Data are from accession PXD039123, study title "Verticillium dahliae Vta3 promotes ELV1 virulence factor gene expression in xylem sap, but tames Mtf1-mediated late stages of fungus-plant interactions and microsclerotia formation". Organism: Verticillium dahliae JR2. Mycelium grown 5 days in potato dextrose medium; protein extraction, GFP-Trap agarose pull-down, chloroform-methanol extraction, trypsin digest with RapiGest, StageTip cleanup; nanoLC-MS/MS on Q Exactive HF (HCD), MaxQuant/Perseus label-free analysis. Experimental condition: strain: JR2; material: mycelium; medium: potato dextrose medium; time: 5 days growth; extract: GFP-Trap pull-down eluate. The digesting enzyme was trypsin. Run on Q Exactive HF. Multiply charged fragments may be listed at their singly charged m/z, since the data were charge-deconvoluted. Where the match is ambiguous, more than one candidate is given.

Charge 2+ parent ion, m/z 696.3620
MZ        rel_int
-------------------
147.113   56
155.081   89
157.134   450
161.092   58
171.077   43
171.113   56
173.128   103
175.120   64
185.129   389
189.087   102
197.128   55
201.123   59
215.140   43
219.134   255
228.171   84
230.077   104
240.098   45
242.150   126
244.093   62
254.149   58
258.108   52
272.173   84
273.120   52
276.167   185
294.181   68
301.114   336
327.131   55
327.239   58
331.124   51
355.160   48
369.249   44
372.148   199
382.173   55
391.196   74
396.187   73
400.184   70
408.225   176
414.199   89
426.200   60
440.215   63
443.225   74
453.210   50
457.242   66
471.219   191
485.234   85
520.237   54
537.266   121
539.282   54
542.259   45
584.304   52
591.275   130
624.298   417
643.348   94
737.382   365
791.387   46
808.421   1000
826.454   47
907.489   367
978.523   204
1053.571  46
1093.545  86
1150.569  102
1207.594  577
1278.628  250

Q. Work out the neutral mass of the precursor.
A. Applying (m/z − 1.00728) × 2 yields 1390.709 Da.

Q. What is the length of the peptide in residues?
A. 14 amino acid residues.

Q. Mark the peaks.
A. 808.421 (y7); 1207.594 (y12); 157.134 (a2); 624.298 (y5); 185.129 (b2); 907.489 (y8); 737.382 (y6); 301.114 (internal AGGD); 1278.628 (y13); 978.523 (y9); 408.225 (y3); 242.150 (b3); 537.266 (y4); 230.077 (internal GGD); 173.128 (internal LS-CO); 1150.569 (y11); 414.199 (b5); 1093.545 (y10); 485.234 (b6); 391.196 (y3-NH3); 396.187 (b5-H2O); 294.181 (y2); 457.242 (a6); 244.093 (internal EN); 201.123 (internal LS); 171.113 (internal AV); 147.113 (y1); 520.237 (y4-NH3); 584.304 (b7); 331.124 (internal SEN); 791.387 (y7-NH3)

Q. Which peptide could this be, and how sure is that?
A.
1) IAGGDAVALSENFK (99%)

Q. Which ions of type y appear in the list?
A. y1, y2, y3, y4, y5, y6, y7, y8, y9, y10, y11, y12 and y13.

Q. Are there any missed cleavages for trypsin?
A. None.